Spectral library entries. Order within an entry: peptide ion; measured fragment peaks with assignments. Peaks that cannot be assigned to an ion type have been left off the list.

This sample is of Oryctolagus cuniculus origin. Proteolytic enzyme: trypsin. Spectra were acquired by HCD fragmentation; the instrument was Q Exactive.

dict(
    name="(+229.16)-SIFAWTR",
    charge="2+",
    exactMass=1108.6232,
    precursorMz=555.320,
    peak_list=[(112.09, 13, "immonium R-NH3"), (120.08, 21, "immonium F"), (157.11, 4, "y1-H2O+"), (158.09, 22, "y1-NH3+"), (159.09, 100, "immonium W"), (175.12, 87, "y1+"), (230.17, 46, "intact tag"), (258.16, 4, "y2-H2O+"), (259.14, 33, "y2-NH3+"), (261.16, 4, "int. IF"), (276.17, 11, "y2+"), (288.13, 4, "int. WT"), (289.21, 12, "a1+"), (317.20, 26, "b1+"), (402.29, 11, "a2+"), (430.29, 41, "b2+"), (445.22, 13, "y3-NH3+"), (462.25, 4, "y3+"), (533.28, 8, "y4+"), (549.36, 10, "a3+"), (577.35, 44, "b3+"), (620.40, 11, "a4+"), (648.39, 69, "b4+"), (680.35, 14, "y5+"), (793.43, 7, "y6+"), (806.47, 10, "a5+"), (834.47, 12, "b5+")]
)
How sure: confident

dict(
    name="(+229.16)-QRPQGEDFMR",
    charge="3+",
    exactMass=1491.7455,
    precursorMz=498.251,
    peak_list=[(101.07, 4, "immonium Q"), (102.06, 8, "immonium E"), (104.05, 25, "immonium M"), (112.09, 21, "immonium R-NH3"), (120.08, 54, "immonium F"), (157.11, 4, "y1-H2O+"), (158.09, 19, "y1-NH3+"), (175.12, 66, "y1+"), (187.07, 3, "int. GE"), (226.12, 9, "int. PQ"), (230.17, 21, "intact tag"), (245.08, 3, "int. ED"), (254.16, 4, "int. RP"), (257.67, 8, "b2++"), (289.13, 14, "y2-NH3+"), (297.68, 7, "b3-NH3++"), (302.10, 4, "int. GED"), (306.16, 6, "y2+"), (330.23, 5, "a1+"), (358.23, 21, "b1+"), (453.23, 34, "y3+"), (463.26, 6, "b6++"), (512.26, 3, "b7-NH3++"), (520.77, 100, "b7++"), (527.21, 4, "int. PQGED"), (568.25, 15, "y4+"), (594.30, 8, "b8++"), (611.38, 4, "b3+"), (697.30, 5, "y5+"), (722.41, 6, "b4-NH3+"), (754.32, 19, "y6+"), (865.35, 10, "y7-NH3+"), (882.37, 5, "y7+"), (979.43, 19, "y8+"), (1023.50, 3, "b7-NH3+"), (1040.53, 6, "b7+")]
)
How sure: probable

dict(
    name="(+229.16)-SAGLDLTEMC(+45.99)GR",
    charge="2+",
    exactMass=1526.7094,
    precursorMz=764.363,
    peak_list=[(102.06, 21, "immonium E"), (104.05, 22, "immonium M"), (112.09, 26, "immonium R-NH3"), (157.11, 11, "y1-H2O+"), (158.09, 38, "y1-NH3+"), (175.12, 59, "y1+"), (215.11, 19, "y2-NH3+"), (230.17, 100, "intact tag"), (231.10, 12, "int. TE"), (232.14, 11, "y2+"), (289.21, 34, "a1+"), (317.20, 45, "b1+"), (357.18, 11, "int. AGLD"), (360.24, 16, "a2+"), (364.11, 21, "y3-NH3+"), (381.14, 11, "y3+"), (388.24, 19, "b2+"), (445.26, 28, "b3+"), (495.15, 14, "y4-NH3+"), (512.18, 39, "y4+"), (558.35, 10, "b4+"), (673.37, 91, "b5+"), (742.27, 8, "y6+"), (786.45, 31, "b6+"), (855.35, 59, "y7+"), (869.49, 10, "b7-H2O+"), (887.50, 17, "b7+"), (970.37, 12, "y8+"), (1016.54, 27, "b8+"), (1140.48, 12, "y10+"), (1211.52, 11, "y11+")]
)
How sure: confident